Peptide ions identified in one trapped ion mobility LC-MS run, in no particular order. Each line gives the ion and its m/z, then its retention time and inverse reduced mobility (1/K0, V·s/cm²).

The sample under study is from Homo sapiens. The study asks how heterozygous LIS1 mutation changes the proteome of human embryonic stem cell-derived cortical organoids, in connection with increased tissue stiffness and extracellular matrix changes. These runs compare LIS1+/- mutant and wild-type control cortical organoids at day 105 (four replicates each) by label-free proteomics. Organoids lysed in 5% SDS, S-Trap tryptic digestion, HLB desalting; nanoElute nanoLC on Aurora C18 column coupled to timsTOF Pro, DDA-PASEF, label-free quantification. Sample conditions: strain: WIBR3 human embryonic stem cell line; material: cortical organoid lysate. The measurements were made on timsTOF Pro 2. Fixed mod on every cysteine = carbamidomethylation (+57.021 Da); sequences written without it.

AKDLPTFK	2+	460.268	16.4	0.768
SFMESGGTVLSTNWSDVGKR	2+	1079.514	56.5	1.252
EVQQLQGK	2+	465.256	6.9	0.778
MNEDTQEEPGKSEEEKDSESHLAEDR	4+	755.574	17.5	0.915
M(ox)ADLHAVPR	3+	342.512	12.2	0.704
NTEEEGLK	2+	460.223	5.0	0.763
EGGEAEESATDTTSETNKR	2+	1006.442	9.1	1.132
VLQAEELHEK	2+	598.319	14.2	0.894
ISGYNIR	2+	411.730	18.0	0.748
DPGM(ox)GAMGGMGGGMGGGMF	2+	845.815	68.8	1.009
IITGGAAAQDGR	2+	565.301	11.8	0.836
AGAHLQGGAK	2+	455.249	2.7	0.760
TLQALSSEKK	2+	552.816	8.5	0.880
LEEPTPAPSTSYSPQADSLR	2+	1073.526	44.0	1.149
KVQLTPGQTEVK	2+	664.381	16.6	0.930
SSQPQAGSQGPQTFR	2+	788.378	16.7	0.967
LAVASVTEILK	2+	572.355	59.4	0.876
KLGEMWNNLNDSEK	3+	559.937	38.6	0.779
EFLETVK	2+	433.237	29.4	0.778
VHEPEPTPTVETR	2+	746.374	18.0	0.944
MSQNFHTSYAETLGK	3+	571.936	31.1	0.778
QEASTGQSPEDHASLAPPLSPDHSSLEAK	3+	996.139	39.4	0.960
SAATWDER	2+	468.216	11.7	0.768
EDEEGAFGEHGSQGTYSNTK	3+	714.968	18.7	0.847
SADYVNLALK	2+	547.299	44.1	0.842